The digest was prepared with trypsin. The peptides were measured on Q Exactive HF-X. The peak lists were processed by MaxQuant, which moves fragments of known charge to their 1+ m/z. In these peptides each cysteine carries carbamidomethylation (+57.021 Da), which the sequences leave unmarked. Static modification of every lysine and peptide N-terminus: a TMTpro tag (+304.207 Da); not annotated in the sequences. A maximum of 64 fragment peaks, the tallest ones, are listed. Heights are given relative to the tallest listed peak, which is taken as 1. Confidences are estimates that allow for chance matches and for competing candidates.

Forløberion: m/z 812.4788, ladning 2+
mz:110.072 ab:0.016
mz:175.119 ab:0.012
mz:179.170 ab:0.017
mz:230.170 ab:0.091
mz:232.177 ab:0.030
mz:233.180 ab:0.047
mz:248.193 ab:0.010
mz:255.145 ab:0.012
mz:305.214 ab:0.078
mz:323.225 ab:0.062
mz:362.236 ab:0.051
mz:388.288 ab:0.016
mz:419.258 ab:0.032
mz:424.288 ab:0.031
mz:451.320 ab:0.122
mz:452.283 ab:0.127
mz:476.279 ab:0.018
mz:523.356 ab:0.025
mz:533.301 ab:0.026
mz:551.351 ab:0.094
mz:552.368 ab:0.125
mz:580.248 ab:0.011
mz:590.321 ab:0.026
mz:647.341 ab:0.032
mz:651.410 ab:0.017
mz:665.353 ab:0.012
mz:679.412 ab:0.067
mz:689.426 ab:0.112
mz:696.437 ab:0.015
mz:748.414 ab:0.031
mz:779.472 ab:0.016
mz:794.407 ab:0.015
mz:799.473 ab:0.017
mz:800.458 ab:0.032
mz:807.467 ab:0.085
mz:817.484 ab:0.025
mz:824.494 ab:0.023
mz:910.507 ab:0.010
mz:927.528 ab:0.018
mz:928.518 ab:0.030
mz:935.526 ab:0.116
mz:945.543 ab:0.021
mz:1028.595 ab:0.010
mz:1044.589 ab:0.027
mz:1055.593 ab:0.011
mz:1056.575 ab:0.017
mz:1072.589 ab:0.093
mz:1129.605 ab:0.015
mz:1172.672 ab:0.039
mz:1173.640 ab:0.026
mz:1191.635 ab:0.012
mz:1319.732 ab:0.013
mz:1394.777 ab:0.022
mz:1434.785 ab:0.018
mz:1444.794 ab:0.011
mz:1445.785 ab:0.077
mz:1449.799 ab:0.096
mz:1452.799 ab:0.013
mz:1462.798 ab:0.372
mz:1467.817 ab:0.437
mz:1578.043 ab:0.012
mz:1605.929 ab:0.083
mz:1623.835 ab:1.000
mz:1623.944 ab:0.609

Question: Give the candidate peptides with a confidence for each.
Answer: FVQQQHTK - firm, 99%

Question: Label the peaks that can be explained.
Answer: 110.072: imm(H), 305.214: intact tag, 424.288: a1, 451.320: y1, 452.283: b1, 523.356: a2, 551.351: b2, 552.368: y2, 651.410: a3, 679.412: b3, 689.426: y3, 779.472: a4, 799.473: y4-H2O, 800.458: y4-NH3, 807.467: b4, 817.484: y4, 927.528: y5-H2O, 928.518: y5-NH3, 935.526: b5, 945.543: y5, 1044.589: a6, 1055.593: y6-H2O, 1056.575: y6-NH3, 1072.589: b6, 1172.672: y7, 1173.640: b7, 1623.944: prec

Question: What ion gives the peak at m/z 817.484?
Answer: The peak at m/z 817.484 is y4: the last 4 residues (QHTK), charge 1+.